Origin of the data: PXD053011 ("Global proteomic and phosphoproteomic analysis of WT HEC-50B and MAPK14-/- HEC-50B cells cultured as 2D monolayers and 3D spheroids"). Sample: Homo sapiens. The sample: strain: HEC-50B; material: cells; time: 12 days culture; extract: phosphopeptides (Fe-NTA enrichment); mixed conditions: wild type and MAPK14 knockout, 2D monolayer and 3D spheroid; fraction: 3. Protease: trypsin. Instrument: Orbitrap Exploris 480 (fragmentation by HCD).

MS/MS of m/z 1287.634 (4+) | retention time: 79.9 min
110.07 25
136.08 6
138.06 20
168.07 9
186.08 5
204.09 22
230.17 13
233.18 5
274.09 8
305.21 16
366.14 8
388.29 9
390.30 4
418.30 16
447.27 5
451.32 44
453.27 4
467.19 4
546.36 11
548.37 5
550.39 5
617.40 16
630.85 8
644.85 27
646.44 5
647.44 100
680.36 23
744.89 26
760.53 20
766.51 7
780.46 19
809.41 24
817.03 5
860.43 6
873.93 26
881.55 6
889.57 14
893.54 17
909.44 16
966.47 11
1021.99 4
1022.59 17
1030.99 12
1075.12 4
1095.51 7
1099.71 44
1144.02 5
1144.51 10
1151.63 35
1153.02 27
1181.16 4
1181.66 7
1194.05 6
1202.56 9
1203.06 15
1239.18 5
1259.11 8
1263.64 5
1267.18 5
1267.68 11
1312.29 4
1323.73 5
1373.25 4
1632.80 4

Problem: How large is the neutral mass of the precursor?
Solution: 5146.507 Da. Working: subtract the proton mass 1.00728 from the m/z, then multiply by 4.

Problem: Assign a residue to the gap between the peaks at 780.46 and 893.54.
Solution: Taking the difference yields 113.08, in agreement with leucine or isoleucine (L/I), residue mass 113.08.

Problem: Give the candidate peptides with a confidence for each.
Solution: (tmtpro)-LQAYLEEHAEEEANEEDVLGDET(ph)EEEETK(tmtpro)PIELPVK(tmtpro)
Est. probability: 0.95

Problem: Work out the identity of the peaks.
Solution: 110.07: imm H, 136.08: imm Y, 305.21: whole tag, 390.30: a1, 418.30: b1, 451.32: y1, 453.27: internal PIEL, 467.19: internal EEHA, 546.36: b2, 550.39: y2, 617.40: b3, 644.85: b8^2, 647.44: y3, 680.36: b9^2, 744.89: b10^2, 760.53: y4, 766.51: y8^2, 780.46: b4, 809.41: b11^2, 817.03: y9^2, 873.93: b12^2, 881.55: y10^2, 889.57: y5, 893.54: b5, 909.44: b13^2, 966.47: b14^2, 1021.99: b15-H2O^2, 1022.59: b6, 1030.99: b15^2, 1075.12: y13^2, 1095.51: b16^2, 1099.71: y7, 1144.02: b17-H2O^2, 1144.51: b17-NH3^2, 1151.63: b7, 1153.02: b17^2, 1181.16: y15-H3PO4^2, 1181.66: y15-H3PO4^2 M+1, 1194.05: b18-NH3^2, 1202.56: b18^2, 1203.06: b18^2 M+1, 1259.11: b19^2, 1267.18: y17-H3PO4^2, 1267.68: y17-H3PO4^2 M+1, 1323.73: y18-H3PO4^2, 1373.25: y19-H3PO4^2